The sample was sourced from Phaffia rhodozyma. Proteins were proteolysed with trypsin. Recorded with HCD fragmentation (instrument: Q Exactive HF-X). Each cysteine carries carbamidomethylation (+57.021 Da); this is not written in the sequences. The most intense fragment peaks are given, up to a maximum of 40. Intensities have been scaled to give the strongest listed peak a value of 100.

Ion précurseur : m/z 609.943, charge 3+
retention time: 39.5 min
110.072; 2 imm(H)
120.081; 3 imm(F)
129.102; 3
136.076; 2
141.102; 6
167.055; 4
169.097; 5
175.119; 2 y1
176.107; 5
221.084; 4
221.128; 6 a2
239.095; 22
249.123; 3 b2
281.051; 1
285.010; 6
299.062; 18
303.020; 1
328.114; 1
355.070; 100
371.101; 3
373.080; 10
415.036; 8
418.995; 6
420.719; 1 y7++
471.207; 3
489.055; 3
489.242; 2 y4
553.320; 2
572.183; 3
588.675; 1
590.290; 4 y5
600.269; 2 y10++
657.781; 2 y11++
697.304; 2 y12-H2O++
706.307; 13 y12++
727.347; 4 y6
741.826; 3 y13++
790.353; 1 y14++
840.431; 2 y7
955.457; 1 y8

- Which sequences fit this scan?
  FTPAPDDEDIHTANER (99%)

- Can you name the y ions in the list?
  y1, y4, y5, y6, y7, y8, y10, y11, y12, y13 and y14.

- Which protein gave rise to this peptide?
  Argininosuccinate lyase (A0A0F7SMB7), residues 80 to 95.